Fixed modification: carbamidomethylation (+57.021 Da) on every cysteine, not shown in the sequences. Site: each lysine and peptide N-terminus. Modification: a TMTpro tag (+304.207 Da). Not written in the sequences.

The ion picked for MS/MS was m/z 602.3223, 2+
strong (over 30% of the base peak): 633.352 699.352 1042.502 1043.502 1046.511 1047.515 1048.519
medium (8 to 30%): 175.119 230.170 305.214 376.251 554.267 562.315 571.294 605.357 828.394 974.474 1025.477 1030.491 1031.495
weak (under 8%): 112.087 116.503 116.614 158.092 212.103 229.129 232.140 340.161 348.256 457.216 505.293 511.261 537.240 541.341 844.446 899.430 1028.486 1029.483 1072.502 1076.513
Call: AEGAPNQGR - confident, 99%
Mass error: -2.3 ppm | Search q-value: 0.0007 | Source protein: Ribosome-binding protein 1 (RRBP1, Q9P2E9) | Observed mass: 1202.630 Da
Peak assignments: 112.087 = R-17 immonium; 158.092 = y1-17; 175.119 = y1; 232.140 = y2; 305.214 = cleaved tag; 340.161 = internal PNQ; 348.256 = a1; 376.251 = b1; 457.216 = y4-17; 505.293 = b2; 554.267 = y5-17; 562.315 = b3; 571.294 = y5; 605.357 = a4; 633.352 = b4; 699.352 = y7; 828.394 = y8; 844.446 = b6

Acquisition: The specimen is from Homo sapiens. The enzyme used for digestion was trypsin. Fragmentation: HCD; instrument: Orbitrap Exploris 480.